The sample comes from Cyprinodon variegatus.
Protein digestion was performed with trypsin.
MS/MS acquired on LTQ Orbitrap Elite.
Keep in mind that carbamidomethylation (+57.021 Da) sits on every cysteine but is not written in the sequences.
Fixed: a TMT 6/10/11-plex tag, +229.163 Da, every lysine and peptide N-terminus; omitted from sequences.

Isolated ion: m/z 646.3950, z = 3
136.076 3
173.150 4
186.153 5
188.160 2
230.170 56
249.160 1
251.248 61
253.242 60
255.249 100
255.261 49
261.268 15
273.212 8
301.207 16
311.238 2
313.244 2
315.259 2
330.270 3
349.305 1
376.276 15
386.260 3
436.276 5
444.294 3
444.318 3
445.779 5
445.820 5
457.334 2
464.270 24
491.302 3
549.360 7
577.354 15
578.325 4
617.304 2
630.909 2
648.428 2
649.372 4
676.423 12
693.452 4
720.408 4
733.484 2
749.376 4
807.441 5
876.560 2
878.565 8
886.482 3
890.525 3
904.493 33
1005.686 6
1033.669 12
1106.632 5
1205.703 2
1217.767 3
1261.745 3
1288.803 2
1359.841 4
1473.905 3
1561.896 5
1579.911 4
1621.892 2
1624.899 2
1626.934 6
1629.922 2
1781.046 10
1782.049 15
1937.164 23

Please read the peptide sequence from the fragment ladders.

The neutral mass is 1936.163 Da for the 3+ precursor at m/z 646.3950.

y series, C-terminal residue first, counted from water plus a proton (19.018):
y1 376.276: +357.258 = K(+229.16)
y2 491.302: +115.026 = D
y4 649.372: +158.070 = a gap, perhaps A + S, or G + T
y5 720.408: +71.036 = A
y6 807.441: +87.033 = S
y7 904.493: +97.052 = P
y8 1261.745: +357.252 = K(+229.16)
y10 1473.905: +212.160 = a gap, perhaps L/I + V
Subtract the last y ion from the whole peptide (MH+): 463.27 = a gap, perhaps A + Y, or F + S, or H + P, after taking off the terminal +229.16

b series | from N-terminus | start H+ (1.007):
b1 301.207: +300.200 = A with the terminal +229.16
b2 464.270: +163.063 = Y
b3 577.354: +113.084 = L/I
b4 676.423: +99.069 = V
b ion 1217.767: +541.344 = an open gap
b ion 1288.803: +71.036 = A
b ion 1359.841: +71.038 = A
b ion 1561.896: +202.055 = a gap, perhaps D + S
Step from the last b ion to MH+ less water: 357.26 = K(+229.16)

Across the two ladders, b 1359.841 to the complement of y 491.302: 87.03 = S

Match: AYIVKPSAASDK, calculated mass 1936.160 Da. These steps cannot tell L from I.

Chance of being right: 99%
Fragment ions:
y(1): 376.276
y(2): 491.302
y(4): 649.372
y(5): 720.408
y(6): 807.441
y(7): 904.493
y(8): 1261.745
y(10): 1473.905
b(1): 301.207
b(2): 464.270
b(3): 577.354
b(4): 676.423
b(7): 1217.767
b(8): 1288.803
b(9): 1359.841
b(11): 1561.896
y(7)-H2O: 886.482
a(1): 273.212
a(2): 436.276
a(3): 549.360
a(4): 648.428
precursor: 1937.164
internal YIVK: 733.484
imm(Y): 136.076
intact tag: 230.170